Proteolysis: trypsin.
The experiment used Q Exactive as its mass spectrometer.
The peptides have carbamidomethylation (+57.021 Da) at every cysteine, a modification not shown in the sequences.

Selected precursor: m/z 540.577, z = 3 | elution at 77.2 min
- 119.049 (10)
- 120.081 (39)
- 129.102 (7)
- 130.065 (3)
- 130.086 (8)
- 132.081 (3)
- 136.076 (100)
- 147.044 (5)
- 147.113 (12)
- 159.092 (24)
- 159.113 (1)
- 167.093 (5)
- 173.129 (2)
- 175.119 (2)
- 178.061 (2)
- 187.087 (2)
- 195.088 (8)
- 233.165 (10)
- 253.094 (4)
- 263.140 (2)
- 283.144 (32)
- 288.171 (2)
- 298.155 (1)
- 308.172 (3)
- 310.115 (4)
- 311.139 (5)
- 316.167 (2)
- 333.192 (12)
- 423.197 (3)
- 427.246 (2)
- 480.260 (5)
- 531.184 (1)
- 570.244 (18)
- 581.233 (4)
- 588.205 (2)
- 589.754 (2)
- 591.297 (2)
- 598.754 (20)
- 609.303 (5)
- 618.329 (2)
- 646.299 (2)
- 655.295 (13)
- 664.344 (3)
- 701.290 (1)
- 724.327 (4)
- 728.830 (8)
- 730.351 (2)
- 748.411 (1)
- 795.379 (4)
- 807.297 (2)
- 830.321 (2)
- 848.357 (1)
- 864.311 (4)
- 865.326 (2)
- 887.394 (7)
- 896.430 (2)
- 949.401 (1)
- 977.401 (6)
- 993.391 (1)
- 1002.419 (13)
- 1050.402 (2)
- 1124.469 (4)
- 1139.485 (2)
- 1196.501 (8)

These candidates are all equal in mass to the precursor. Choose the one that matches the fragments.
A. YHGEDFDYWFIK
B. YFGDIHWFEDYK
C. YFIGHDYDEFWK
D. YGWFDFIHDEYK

C (YFIGHDYDEFWK).

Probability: 99%
Fragment matches: 147.113 is y1, 333.192 is y2, 480.260 is y3, 609.303 is y4, 724.327 is y5, 887.394 is y6, 1002.419 is y7, 1139.485 is y8, 570.244 is y8²⁺, 1196.501 is y9, 598.754 is y9²⁺, 655.295 is y10²⁺, 728.830 is y11²⁺, 311.139 is b2, 129.102 is y1-H2O, 130.086 is y1-NH3, 316.167 is y2-NH3, 591.297 is y4-H2O, 589.754 is y9-H2O²⁺, 283.144 is a2, 167.093 is int(GH-CO), 195.088 is int(GH), 253.094 is int(HD), 308.172 is int(IGH), 310.115 is int(GHD), 423.197 is int(IGHD), 531.184 is int(HDYD), 120.081 is Imm-F, 136.076 is Imm-Y, 159.092 is Imm-W